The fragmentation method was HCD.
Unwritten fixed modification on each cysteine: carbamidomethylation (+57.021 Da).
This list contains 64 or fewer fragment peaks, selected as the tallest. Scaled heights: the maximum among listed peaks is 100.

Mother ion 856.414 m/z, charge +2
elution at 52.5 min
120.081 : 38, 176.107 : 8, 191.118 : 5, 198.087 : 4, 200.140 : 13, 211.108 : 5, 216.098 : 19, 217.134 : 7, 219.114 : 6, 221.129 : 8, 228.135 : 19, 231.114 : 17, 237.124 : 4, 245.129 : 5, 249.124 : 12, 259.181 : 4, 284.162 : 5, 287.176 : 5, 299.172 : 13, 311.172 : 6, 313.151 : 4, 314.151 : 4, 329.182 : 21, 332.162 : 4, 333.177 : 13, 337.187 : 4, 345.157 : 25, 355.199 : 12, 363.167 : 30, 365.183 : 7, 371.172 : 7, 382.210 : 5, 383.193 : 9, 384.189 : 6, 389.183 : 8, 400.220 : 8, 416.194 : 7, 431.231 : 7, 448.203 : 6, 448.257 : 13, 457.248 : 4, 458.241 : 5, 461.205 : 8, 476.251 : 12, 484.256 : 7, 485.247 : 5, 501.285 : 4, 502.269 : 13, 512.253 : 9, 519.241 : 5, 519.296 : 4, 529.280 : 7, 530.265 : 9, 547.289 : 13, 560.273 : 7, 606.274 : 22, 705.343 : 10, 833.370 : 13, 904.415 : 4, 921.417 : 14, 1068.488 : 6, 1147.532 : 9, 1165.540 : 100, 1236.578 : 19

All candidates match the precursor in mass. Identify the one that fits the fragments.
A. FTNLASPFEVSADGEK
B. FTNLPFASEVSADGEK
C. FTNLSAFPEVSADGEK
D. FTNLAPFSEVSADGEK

Choice D (FTNLAPFSEVSADGEK). b and y ions matched to peaks: 11 for A, 11 for B, 9 for C and 13 for D.

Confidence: 99%
Identified fragments:
120.081 → F immonium
198.087 → int(TN-H2O)
200.140 → int(NL-CO)
216.098 → int(TN)
217.134 → int(PF-CO)
221.129 → a2+
228.135 → int(NL)
231.114 → b2-H2O+
245.129 → int(PF)
249.124 → b2+
299.172 → int(NLA)
311.172 → int(TNL-H2O)
314.151 → int(PFS-H2O)
329.182 → int(TNL)
332.162 → int(PFS)
333.177 → y3+
345.157 → b3-H2O+
363.167 → b3+
400.220 → int(TNLA)
448.203 → y4+
448.257 → a4+
458.241 → b4-H2O+
461.205 → int(PFSE)
476.251 → b4+
519.241 → y5+
519.296 → a5+
529.280 → b5-H2O+
530.265 → b5-NH3+
547.289 → b5+
560.273 → int(PFSEV)
606.274 → y6+
705.343 → y7+
921.417 → y9+
1068.488 → y10+
1147.532 → y11-H2O+
1165.540 → y11+
1236.578 → y12+